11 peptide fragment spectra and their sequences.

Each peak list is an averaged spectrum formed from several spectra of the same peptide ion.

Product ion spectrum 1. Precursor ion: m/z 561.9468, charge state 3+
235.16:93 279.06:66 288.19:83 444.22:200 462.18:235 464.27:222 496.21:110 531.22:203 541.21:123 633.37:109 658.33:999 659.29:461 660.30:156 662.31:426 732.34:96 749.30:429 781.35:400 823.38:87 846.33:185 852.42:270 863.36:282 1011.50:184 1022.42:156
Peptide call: KGMLEVYNSLSEEGK - 0.90
Order not fixed by the main ion series: K1-V6, L10-S11, E12-K15
Fragment assignments: 444.22 (y4-H2O); 462.18 (y4); 531.22 (y5-H2O or a5); 541.21 (b5-H2O); 658.33 (b6); 659.29 (b6+i); 662.31 (y6); 749.30 (y7); 846.33 (y8-NH3); 863.36 (y8); 1022.42 (b9)

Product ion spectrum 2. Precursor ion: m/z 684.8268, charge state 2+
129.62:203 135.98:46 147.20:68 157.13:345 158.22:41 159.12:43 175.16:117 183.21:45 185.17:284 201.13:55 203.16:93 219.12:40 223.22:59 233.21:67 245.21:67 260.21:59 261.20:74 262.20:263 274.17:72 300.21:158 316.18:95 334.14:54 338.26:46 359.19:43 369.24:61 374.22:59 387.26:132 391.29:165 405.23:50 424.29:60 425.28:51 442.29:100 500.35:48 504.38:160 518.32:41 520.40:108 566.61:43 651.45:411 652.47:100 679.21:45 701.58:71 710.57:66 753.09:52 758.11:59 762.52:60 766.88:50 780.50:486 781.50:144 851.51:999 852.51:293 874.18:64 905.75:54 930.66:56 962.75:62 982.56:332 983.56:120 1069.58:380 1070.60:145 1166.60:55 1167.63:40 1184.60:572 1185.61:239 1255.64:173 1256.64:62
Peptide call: LADSMAEFIESR - 0.99
Order not fixed by the main ion series: none
Fragment assignments: 157.13 (a2); 175.16 (y1); 185.17 (b2); 245.21 (y2-NH3); 262.20 (y2); 300.21 (b3); 359.19 (a4); 369.24 (b4-H2O); 374.22 (y3-NH3); 387.26 (b4); 391.29 (y3); 500.35 (b5-H2O); 504.38 (y4); 518.32 (b5); 651.45 (y5); 652.47 (y5+i); 762.52 (y6-H2O); 780.50 (y6); 781.50 (y6+i); 851.51 (y7); 852.51 (y7+i); 982.56 (y8); 983.56 (y8+i); 1069.58 (y9); 1070.60 (y9+i); 1184.60 (y10); 1185.61 (y10+i); 1255.64 (y11); 1256.64 (y11+i)

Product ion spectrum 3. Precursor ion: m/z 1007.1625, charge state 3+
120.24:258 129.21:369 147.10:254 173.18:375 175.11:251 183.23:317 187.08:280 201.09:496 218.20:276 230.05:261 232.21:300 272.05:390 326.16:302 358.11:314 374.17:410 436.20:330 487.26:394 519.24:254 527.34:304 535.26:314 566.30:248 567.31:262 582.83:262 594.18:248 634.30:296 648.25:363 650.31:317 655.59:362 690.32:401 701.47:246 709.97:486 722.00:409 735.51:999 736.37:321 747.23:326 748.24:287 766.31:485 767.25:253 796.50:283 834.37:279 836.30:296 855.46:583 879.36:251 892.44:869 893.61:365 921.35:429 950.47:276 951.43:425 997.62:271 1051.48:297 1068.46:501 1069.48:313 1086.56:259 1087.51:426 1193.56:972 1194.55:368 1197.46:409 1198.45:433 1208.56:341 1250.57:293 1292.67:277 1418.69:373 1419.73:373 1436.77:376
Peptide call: FSTITHHASVTQC(cam)LGSVGGQDWYLGVAK - 0.90
Order not fixed by the main ion series: F1-Q12, C13-S16, G18-Q20, G25-V26
Fragment assignments: 147.10 (y1); 218.20 (y2); 374.17 (y4); 487.26 (y5); 582.83 (b11-H2O²⁺); 650.31 (y6); 690.32 (y13²⁺ or b20³⁺); 836.30 (y7); 855.46 (y16²⁺); 951.43 (y8); 1193.56 (y11); 1194.55 (y11+i); 1292.67 (y12); 1436.77 (y27²⁺ or y14)

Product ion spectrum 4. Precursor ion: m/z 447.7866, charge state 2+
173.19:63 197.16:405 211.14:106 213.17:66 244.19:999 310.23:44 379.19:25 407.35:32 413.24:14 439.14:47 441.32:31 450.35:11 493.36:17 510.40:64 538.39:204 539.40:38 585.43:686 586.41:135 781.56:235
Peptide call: IPVVLEPK - 0.90
Order not fixed by the main ion series: V4-E6, P7-K8
Fragment assignments: 211.14 (b2); 244.19 (y2); 310.23 (b3); 585.43 (y5); 586.41 (y5+i); 781.56 (y7)

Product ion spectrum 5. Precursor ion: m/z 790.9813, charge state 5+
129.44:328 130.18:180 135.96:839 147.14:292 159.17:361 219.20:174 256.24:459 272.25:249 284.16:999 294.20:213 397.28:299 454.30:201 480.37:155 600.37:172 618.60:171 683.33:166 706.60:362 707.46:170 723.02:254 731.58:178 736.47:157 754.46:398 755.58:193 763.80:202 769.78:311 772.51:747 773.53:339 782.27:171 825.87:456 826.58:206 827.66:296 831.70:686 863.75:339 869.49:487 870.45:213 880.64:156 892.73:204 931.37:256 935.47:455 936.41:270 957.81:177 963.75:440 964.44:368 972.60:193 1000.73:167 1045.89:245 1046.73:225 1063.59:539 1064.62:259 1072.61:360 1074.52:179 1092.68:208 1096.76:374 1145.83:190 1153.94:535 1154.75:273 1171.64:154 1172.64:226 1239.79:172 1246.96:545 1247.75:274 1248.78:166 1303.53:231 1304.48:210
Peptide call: FVEHSTAYQPWIWNTGNHEIEYRPDLGETSVFK - 0.99
Order not fixed by the main ion series: F1-S5, T6-A7, P10-W11, G16-E19, I20-E21, Y22-R23, P24-T29, S30-V31
Fragment assignments: 130.18 (y1-NH3); 135.96 (Imm-Y); 147.14 (y1); 159.17 (Imm-W); 219.20 (a2); 294.20 (y2); 480.37 (y4); 600.37 (b5); 683.33 (b6-H2O); 706.60 (y12²⁺); 731.58 (y19³⁺); 754.46 (b7-H2O); 755.58 (b7-H2O+i); 769.78 (y20³⁺); 772.51 (b7); 773.53 (b7+i); 827.66 (y14²⁺); 831.70 (y21³⁺); 869.49 (y22³⁺); 880.64 (y8 or b14²⁺); 931.37 (y23³⁺ or b15²⁺); 935.47 (b8); 936.41 (b8+i); 963.75 (y24³⁺); 1045.89 (y18²⁺); 1063.59 (b9); 1064.62 (b9+i); 1074.52 (y10-H2O); 1092.68 (y10); 1096.76 (y19²⁺); 1153.94 (y20²⁺); 1246.96 (y21²⁺); 1303.53 (y22²⁺)

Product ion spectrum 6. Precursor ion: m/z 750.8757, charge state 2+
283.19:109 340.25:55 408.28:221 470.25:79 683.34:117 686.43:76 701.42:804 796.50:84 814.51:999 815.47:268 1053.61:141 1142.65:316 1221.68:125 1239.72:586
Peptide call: FNPAGTVIASGSHDK - 0.90
Order not fixed by the main ion series: F1-N2, A4-V7, A9-K15
Fragment assignments: 470.25 (b5-NH3); 683.34 (y7-H2O); 701.42 (y7); 796.50 (y8-H2O); 814.51 (y8); 815.47 (y8+i); 1053.61 (y11-H2O); 1142.65 (y12); 1221.68 (b13-H2O or y13-H2O); 1239.72 (y13)

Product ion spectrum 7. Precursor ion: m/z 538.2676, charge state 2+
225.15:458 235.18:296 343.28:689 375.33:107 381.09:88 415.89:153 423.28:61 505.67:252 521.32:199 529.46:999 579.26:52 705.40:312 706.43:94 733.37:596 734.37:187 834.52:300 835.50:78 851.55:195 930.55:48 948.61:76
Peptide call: HSQGEGHPVK - 0.90
Order not fixed by the main ion series: H1-S2, Q3-H7, V9-K10
Fragment assignments: 225.15 (b2); 343.28 (y3); 415.89 (b8²⁺); 521.32 (b5-H2O); 529.46 (precursor-H2O²⁺); 579.26 (b6-NH3); 733.37 (b7); 734.37 (b7+i); 851.55 (y8)

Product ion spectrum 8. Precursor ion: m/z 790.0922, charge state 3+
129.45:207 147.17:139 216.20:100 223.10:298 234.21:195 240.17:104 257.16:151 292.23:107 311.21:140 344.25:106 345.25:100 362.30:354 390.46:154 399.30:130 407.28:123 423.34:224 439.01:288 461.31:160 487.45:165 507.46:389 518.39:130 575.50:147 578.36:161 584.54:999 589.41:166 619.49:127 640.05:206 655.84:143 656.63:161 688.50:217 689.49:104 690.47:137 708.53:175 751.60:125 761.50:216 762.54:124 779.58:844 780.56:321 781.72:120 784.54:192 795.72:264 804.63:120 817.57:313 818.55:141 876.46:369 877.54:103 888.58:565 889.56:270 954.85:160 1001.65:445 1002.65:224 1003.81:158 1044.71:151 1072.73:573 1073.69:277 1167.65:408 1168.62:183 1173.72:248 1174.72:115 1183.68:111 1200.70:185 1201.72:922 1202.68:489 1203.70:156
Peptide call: IERPLVAPPVEPGHDAATGVQSK - 0.99
Order not fixed by the main ion series: I1-R3, P4-V6, P12-G13
Fragment assignments: 147.17 (y1); 216.20 (y2-H2O); 234.21 (y2); 344.25 (y3-H2O); 362.30 (y3); 390.46 (b7²⁺); 399.30 (b3); 439.01 (b8²⁺ or y9²⁺); 461.31 (y4); 487.45 (b9²⁺); 507.46 (y10²⁺); 518.39 (y5); 575.50 (y12-H2O²⁺); 584.54 (y12²⁺); 619.49 (y6); 640.05 (y13-H2O²⁺); 690.47 (y7); 708.53 (b6); 761.50 (y8); 779.58 (b7); 780.56 (b7+i); 795.72 (y16²⁺ or b15-H2O²⁺); 804.63 (b15²⁺); 876.46 (y9); 877.54 (y9+i); 954.85 (b19²⁺); 1044.71 (a10); 1072.73 (b10); 1073.69 (b10+i); 1167.65 (y12); 1168.62 (y12+i); 1201.72 (b11); 1202.68 (b11+i)

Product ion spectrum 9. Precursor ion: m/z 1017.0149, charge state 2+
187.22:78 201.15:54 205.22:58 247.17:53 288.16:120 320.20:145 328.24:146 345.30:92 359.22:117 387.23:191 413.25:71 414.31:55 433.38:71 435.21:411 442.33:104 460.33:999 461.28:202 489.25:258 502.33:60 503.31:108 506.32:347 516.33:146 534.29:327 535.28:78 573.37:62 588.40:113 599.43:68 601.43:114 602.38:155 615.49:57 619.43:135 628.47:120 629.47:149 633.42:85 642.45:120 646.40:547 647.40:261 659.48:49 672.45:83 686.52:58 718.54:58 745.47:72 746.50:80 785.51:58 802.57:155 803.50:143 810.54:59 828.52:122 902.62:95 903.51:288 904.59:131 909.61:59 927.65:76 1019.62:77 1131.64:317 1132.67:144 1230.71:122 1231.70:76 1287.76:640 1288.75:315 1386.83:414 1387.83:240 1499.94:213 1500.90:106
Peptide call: FGDDVIVGVLDTGVWPESK - 0.99
Order not fixed by the main ion series: F1-G2, L10-D11, P16-K19
Fragment assignments: 187.22 (b2-H2O); 205.22 (b2); 320.20 (b3); 345.30 (y3-H2O); 435.21 (b4); 442.33 (y4-H2O); 460.33 (y4); 461.28 (y4+i); 506.32 (a5); 516.33 (b5-H2O); 534.29 (b5); 535.28 (b5+i); 619.43 (a6); 628.47 (y5-H2O); 629.47 (b6-H2O or y5-NH3); 646.40 (y5); 647.40 (b6); 718.54 (a7); 745.47 (y6); 746.50 (b7); 802.57 (y7); 803.50 (b8); 902.62 (b9); 903.51 (y8); 904.59 (y8+i); 1131.64 (y10); 1132.67 (y10+i); 1230.71 (y11); 1231.70 (b12); 1287.76 (y12); 1386.83 (y13); 1387.83 (b14); 1499.94 (y14); 1500.90 (y14+i)

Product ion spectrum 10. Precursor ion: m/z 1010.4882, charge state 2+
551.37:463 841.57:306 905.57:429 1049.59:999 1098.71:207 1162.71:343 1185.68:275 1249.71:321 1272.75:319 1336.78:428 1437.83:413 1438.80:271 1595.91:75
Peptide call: FYNSATSSLSGPSVALGM(ox)SK - 0.90
Order not fixed by the main ion series: F1-N3, S4-A5, S10-G11, P12-A15, L16-K20
Fragment assignments: 551.37 (y5); 905.57 (y9); 1049.59 (y11); 1098.71 (b11-NH3); 1162.71 (y12); 1249.71 (y13); 1336.78 (y14); 1437.83 (y15); 1438.80 (y15+i); 1595.91 (y17)

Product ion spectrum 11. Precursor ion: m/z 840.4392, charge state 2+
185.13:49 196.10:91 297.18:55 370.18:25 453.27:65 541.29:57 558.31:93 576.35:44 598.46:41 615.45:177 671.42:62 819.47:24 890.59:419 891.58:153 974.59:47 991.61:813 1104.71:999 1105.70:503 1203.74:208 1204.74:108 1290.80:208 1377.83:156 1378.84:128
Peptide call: GSSASSVLTFQQAIQR - 0.90
Order not fixed by the main ion series: G1-A4, F10-Q11, Q12-R16
Fragment assignments: 558.31 (b7-H2O); 576.35 (b7); 598.46 (y5-NH3); 615.45 (y5); 671.42 (b8-H2O); 890.59 (y7); 891.58 (y7+i); 974.59 (y8-NH3); 991.61 (y8); 1104.71 (y9); 1105.70 (y9+i); 1203.74 (y10); 1204.74 (y10+i); 1290.80 (y11); 1377.83 (y12); 1378.84 (y12+i)

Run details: The sample analysed here came from Zea mays. These are HCD spectra. Fragments were measured at unit resolution, so match them within 0.5 m/z.